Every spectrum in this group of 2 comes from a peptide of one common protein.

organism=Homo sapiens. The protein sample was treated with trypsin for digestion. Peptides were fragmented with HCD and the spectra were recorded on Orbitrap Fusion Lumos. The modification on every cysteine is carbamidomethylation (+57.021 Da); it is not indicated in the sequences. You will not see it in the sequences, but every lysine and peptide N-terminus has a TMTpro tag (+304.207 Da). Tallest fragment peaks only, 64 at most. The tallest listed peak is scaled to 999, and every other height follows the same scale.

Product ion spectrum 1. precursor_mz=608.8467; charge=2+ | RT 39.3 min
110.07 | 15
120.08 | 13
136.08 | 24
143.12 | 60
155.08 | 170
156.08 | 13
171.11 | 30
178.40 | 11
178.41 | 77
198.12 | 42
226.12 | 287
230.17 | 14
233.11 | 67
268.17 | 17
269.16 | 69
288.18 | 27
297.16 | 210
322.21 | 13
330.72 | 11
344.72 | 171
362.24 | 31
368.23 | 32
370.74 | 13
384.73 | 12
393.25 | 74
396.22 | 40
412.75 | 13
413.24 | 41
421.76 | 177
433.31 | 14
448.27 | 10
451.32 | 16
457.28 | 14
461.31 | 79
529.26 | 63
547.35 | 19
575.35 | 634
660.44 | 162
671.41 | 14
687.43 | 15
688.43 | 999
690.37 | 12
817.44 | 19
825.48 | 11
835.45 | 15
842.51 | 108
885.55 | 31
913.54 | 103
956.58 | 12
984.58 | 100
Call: GVNLPGAAVD
Certainty: 99%
Other possibilities: none close
Peaks accounted for: 233.11 [y2], 529.26 [y6], 362.24 [b1], 461.31 [b2], 575.35 [b3], 688.43 [b4], 842.51 [b6], 913.54 [b7], 984.58 [b8], 671.41 [b4-17], 825.48 [b6-17], 433.31 [a2], 547.35 [a3], 660.44 [a4], 885.55 [a7], 956.58 [a8], 143.12 [int. AV-28], 155.08 [int. PG], 171.11 [int. AV], 226.12 [int. PGA], 268.17 [int. LPG], 297.16 [int. PGAA], 396.22 [int. PGAAV]

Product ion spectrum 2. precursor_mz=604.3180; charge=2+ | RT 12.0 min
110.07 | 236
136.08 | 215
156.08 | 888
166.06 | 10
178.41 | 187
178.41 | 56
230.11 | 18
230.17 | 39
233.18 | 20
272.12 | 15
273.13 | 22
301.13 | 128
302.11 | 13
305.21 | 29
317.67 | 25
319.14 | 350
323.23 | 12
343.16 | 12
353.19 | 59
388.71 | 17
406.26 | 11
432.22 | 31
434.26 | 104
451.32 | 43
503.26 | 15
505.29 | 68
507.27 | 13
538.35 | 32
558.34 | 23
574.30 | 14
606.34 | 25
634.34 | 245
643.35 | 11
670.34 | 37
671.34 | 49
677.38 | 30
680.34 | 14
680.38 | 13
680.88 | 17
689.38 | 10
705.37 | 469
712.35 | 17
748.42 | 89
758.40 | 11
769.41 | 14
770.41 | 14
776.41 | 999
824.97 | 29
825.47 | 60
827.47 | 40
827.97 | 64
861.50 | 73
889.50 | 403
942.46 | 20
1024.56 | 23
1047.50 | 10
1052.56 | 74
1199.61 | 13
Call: EAEAAIYH
Certainty: 99%
Other possibilities: none close
Peaks accounted for: 156.08 [y1], 319.14 [y2], 432.22 [y3], 503.26 [y4], 574.30 [y5], 434.26 [b1], 505.29 [b2], 634.34 [b3], 705.37 [b4], 776.41 [b5], 889.50 [b6], 1052.56 [b7], 301.13 [y2-18], 758.40 [b5-18], 406.26 [a1], 606.34 [a3], 677.38 [a4], 748.42 [a5], 861.50 [a6], 1024.56 [a7], 272.12 [int. AEA], 343.16 [int. AEAA], 110.07 [H immonium], 136.08 [Y immonium], 305.21 [whole tag]

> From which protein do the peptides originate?
Pyruvate kinase PKM (PKM, P14618).

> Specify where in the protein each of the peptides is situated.
GVNLPGAAVD (208-217), EAEAAIYH (384-391).

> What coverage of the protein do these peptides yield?
Residue count: 18 covered of 531 total (3%).